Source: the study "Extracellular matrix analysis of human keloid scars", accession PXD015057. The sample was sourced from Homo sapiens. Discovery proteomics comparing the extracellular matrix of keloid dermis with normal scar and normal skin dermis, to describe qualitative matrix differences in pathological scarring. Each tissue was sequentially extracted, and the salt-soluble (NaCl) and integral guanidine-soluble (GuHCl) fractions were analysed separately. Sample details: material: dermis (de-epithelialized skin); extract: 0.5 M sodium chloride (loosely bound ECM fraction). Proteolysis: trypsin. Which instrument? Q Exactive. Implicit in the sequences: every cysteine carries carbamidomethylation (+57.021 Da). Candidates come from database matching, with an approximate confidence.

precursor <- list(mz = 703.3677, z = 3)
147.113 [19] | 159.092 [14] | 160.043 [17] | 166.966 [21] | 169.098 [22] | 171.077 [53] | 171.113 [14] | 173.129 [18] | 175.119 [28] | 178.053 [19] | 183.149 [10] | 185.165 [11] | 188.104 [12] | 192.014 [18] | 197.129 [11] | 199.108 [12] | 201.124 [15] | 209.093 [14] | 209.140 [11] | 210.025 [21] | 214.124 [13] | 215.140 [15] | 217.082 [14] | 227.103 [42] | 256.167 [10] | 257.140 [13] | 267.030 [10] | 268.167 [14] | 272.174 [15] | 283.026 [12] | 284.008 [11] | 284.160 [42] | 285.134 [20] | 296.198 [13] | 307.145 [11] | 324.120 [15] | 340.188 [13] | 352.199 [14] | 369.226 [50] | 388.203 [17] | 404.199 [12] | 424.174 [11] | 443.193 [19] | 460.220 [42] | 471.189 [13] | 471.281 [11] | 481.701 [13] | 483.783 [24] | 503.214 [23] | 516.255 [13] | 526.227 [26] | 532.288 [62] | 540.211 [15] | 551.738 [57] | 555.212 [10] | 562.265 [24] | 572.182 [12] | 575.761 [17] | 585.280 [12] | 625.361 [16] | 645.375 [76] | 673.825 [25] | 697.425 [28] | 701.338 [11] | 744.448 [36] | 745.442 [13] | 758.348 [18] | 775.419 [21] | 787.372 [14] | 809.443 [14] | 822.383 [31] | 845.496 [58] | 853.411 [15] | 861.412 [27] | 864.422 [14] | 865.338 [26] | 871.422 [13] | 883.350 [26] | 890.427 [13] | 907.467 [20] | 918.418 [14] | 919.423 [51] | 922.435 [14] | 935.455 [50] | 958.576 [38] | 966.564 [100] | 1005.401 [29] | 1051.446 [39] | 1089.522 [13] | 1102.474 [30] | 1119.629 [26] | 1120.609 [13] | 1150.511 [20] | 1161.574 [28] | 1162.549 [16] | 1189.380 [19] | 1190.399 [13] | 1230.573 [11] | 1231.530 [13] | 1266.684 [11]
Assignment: DGHSASGPSSPAVLTVLYPPR
Match probability: 99%
Bond coverage: 11 of 20 | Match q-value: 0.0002 | From protein: Sialoadhesin (SIGLEC1, Q9BZZ2) | Taxon: Homo sapiens | Residues the ladder does not order: D1-S6, G7-S10, P11-A12
Peaks accounted for: 175.119 is y1 | 272.174 is y2 | 369.226 is y3 | 532.288 is y4 | 645.375 is y5 | 744.448 is y6 | 845.496 is y7 | 958.576 is y8 | 555.212 is b6 | 883.350 is b10 | 1051.446 is b12 | 526.227 is b12^2+ | 1150.511 is b13 | 575.761 is b13^2+ | 352.199 is y3-17 | 471.281 is y8-17^2+ | 865.338 is b10-18 | 481.701 is b11-18^2+ | 673.825 is b15-18^2+ | 268.167 is internal-PAV